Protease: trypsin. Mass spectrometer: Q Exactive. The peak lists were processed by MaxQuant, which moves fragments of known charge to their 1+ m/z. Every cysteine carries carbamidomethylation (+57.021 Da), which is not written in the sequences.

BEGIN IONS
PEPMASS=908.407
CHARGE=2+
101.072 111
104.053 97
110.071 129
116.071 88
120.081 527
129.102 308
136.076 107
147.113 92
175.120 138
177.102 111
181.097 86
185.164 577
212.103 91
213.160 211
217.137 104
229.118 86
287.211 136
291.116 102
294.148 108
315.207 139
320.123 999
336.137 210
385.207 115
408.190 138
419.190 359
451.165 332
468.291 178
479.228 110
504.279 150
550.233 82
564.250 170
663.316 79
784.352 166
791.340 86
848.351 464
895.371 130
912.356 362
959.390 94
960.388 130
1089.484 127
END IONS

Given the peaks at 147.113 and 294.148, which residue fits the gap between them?
Taking the difference yields 147.035, in agreement with methionine (M) with oxidation, residue mass 147.035.

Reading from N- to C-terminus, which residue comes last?
K, lysine.

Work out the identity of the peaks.
147.113 is y1 +K; 294.148 is y2 +M[Oxidation]; 408.190 is y3 +N; 479.228 is y4 +A; 912.356 is y9; 213.160 is b2 +VI; 385.207 is b4 +DG; 663.316 is b6 +FM; 129.102 is y1-H2O; 848.351 is y9-CH4SO; 185.164 is a2; 320.123 is internal-DGF; 336.137 is internal-GFM; 451.165 is internal-DGFM; 101.072 is immonium Q; 104.053 is immonium M; 120.081 is immonium F

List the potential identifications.
VIDGFMIQGGGM[Oxidation]DANM[Oxidation]K, high, 99%

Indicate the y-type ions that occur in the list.
y1, y2, y3, y4 and y9.